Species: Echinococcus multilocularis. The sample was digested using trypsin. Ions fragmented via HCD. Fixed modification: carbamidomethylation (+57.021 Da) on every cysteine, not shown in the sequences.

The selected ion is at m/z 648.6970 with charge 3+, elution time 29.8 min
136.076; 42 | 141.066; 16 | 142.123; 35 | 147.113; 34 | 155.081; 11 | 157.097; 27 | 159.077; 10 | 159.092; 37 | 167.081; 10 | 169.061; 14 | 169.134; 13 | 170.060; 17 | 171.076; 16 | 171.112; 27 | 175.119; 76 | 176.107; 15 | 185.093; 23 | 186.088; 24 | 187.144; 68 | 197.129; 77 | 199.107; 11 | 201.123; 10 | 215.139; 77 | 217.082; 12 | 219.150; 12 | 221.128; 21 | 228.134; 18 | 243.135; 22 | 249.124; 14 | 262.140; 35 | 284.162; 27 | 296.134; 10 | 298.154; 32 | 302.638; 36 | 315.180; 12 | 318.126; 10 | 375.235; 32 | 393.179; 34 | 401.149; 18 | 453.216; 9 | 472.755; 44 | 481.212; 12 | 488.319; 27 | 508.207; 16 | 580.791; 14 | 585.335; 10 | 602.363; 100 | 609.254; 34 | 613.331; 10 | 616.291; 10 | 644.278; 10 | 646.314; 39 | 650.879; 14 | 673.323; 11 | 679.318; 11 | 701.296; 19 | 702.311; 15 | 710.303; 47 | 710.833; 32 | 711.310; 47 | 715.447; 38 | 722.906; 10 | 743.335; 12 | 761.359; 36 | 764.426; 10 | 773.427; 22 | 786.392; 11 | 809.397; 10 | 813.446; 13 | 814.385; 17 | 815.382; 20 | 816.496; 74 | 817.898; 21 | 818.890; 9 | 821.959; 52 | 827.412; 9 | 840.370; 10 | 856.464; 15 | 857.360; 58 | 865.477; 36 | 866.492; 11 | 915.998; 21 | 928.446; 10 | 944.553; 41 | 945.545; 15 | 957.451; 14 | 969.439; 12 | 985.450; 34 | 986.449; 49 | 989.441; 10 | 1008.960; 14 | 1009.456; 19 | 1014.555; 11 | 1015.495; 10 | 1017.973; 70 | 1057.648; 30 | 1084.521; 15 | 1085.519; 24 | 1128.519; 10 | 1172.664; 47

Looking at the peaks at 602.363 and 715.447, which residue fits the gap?
The interval measures 113.084 and matches leucine or isoleucine (L/I), residue mass 113.084.

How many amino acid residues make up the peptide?
18 residues long.

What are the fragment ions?
m/z 175.119: y1
m/z 187.144: a2
m/z 197.129: b2-H2O
m/z 215.139: b2
m/z 284.162: b3-H2O
m/z 375.235: y3
m/z 488.319: y4
m/z 585.335: y5-NH3
m/z 602.363: y5
m/z 650.879: y11++
m/z 715.447: y6
m/z 722.906: y13++
m/z 764.426: y14-H2O++
m/z 773.427: y14++
m/z 813.446: y15-NH3++
m/z 816.496: y7
m/z 821.959: y15++
m/z 856.464: y16-H2O++
m/z 865.477: y16++
m/z 915.998: y17++
m/z 944.553: y8
m/z 1172.664: y10

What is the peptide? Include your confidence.
ITSPTGSKDLQTINITVR - near certain, 99%
Another precursor seems to contribute: ANASHYGLGGGVFTTDMDK, charge 3, m/z 647.63; its peaks: y1 147.113, b2 186.088, y2 262.140, y3 393.179, b5 481.212, y4 508.207, y5 609.254, b6 644.278, b7 701.296, y6 710.303, b8 814.385, b11 985.450, b12 1084.521